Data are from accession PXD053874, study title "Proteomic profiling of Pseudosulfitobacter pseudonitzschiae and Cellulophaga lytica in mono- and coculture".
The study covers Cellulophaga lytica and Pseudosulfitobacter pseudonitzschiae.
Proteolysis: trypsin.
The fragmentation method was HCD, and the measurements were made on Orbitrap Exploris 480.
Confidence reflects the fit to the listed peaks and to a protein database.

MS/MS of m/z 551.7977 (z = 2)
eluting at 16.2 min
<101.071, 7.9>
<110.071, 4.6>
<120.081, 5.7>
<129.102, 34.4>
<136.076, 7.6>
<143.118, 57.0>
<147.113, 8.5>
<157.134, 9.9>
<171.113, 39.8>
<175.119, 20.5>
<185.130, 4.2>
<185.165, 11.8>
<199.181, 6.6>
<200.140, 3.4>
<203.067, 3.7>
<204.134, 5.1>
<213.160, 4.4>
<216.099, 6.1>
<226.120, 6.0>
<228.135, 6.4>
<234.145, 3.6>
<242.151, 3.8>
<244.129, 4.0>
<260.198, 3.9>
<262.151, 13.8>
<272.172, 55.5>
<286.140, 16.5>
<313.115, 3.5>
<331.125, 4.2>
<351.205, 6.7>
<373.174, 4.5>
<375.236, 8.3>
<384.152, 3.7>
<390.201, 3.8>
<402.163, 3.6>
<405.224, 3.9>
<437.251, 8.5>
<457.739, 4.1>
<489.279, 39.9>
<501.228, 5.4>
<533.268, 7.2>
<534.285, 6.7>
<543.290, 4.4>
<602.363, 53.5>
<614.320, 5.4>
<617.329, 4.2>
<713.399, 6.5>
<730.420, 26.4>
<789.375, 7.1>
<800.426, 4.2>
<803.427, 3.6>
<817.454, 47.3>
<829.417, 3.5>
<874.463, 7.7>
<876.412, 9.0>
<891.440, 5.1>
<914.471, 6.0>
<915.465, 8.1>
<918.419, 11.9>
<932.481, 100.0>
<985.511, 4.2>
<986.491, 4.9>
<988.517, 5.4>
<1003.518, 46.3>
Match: VADSQINISR, probability 99%
Mods: none
Molecular formula: C45H79N15O17
Calculated mass: 1101.5778 Da
Mass error: +2.7 ppm
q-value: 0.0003
Source protein: TonB-dependent receptor plug (Celly_0667, F0RBA0)
Position in protein: 481-490
Organism: Cellulophaga lytica
Measured neutral mass: 1101.581 Da
Specificity: one end was not made by the enzyme
Matched peaks:
* 932.48 = y8
* 143.12 = a2
* 602.36 = y5
* 817.45 = y7
* 1003.52 = y9
* 489.28 = y4
* 171.11 = b2
* 730.42 = y6
* 175.12 = y1
* 286.14 = b3
* 262.15 = y2
* 375.24 = y3
* 101.07 = immonium Q
* 713.40 = y6-17
* 228.14 = int IN
* 216.10 = int SQ
* 914.47 = y8-18
* 614.32 = b6
* 501.23 = b5
* 986.49 = y9-17
* 373.17 = b4
* 331.13 = int DSQ
* 800.43 = y7-17
* 985.51 = y9-18
* 457.74 = y8-18^2
* 242.15 = int QI
* 203.07 = int DS
* 402.16 = int ADSQ
* 313.12 = int DSQ-18
* 200.14 = int IN-28